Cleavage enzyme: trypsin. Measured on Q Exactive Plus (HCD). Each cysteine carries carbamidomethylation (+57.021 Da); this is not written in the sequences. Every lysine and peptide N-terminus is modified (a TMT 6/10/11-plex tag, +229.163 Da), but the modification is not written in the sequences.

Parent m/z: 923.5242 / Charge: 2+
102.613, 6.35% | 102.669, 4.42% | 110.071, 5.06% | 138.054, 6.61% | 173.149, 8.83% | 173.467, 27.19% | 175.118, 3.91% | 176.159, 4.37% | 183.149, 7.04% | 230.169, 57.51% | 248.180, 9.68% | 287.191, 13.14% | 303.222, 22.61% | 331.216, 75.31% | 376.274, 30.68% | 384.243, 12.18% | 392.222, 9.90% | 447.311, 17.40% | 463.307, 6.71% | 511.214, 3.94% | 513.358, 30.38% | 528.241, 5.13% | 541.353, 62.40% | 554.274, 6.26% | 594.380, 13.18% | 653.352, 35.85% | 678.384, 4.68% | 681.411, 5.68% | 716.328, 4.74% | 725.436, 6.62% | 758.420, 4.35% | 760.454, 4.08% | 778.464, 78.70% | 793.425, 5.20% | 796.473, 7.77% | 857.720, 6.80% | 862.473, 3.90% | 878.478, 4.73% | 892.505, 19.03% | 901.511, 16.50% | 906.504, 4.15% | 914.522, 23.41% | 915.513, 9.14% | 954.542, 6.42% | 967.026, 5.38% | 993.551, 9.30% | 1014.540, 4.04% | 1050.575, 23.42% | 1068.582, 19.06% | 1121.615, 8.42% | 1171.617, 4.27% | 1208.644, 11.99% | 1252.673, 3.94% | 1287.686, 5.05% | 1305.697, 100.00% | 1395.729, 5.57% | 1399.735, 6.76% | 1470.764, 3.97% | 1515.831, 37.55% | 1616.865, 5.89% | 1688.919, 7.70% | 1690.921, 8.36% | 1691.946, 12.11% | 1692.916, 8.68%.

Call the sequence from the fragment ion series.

Precursor m/z 923.5242 at 2+ works out to 1845.034 Da neutral mass.

y ions, from the C-terminus, starting at water plus a proton (19.018):
y1 376.274: +357.256 = K(+229.16)
y2 447.311: +71.037 = A
y3 594.380: +147.069 = F
y4 681.411: +87.031 = S
y5 778.464: +97.053 = P
y6 892.505: +114.041 = N
y7 993.551: +101.046 = T
y8 1050.575: +57.024 = G
y9 1121.615: +71.040 = A
y10 1208.644: +87.029 = S
y11 1305.697: +97.053 = P
y13 1515.831: +210.134 = a gap that may be L/I + P (this step gives no order)
Subtract the last y ion from the whole peptide (MH+): 330.21 = T with the terminal +229.16

Take a proton (1.007) as the start and read the b series from the N-terminus:
b1 331.216: +330.209 = T with the terminal +229.16
b3 541.353: +210.137 = a gap that may be L/I + P (this step gives no order)
b5 725.436: +184.083 = a gap that may be P + S (this step gives no order)
b6 796.473: +71.037 = A
b8 954.542: +158.069 = a gap that may be A + S, or G + T (this step gives no order)
b9 1068.582: +114.040 = N
b11 1252.673: +184.091 = a gap that may be P + S (this step gives no order)
b12 1399.735: +147.062 = F
b13 1470.764: +71.029 = A
Interval from the last b ion to the full peptide (MH+ less H2O): 357.27 = K(+229.16)

The steps fix T<gap 210.137>PSAGTNPSFAK, where a mass stands for residues that they leave open.

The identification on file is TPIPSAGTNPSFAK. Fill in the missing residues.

210.137: PI, 210.137 by calculation
Calculated mass 1845.040 Da; observed 1845.034 Da.

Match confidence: 99%
Peaks accounted for:
* 376.274 = y1 +K
* 447.311 = y2 +A
* 594.380 = y3 +F
* 681.411 = y4 +S
* 778.464 = y5 +P
* 892.505 = y6 +N
* 993.551 = y7 +T
* 1050.575 = y8 +G
* 1121.615 = y9 +A
* 1208.644 = y10 +S
* 1305.697 = y11 +P
* 653.352 = y11++
* 1515.831 = y13 +PI
* 758.420 = y13++
* 331.216 = b1 +T
* 541.353 = b3 +PI
* 725.436 = b5 +PS
* 796.473 = b6 +A
* 954.542 = b8 +GT
* 1068.582 = b9 +N
* 1252.673 = b11 +PS
* 1399.735 = b12 +F
* 1470.764 = b13 +A
* 760.454 = y5-H2O
* 1287.686 = y11-H2O
* 303.222 = a1
* 513.358 = a3
* 914.522 = precursor-H2O++
* 528.241 = int(PSAGTN)
* 230.169 = tag ion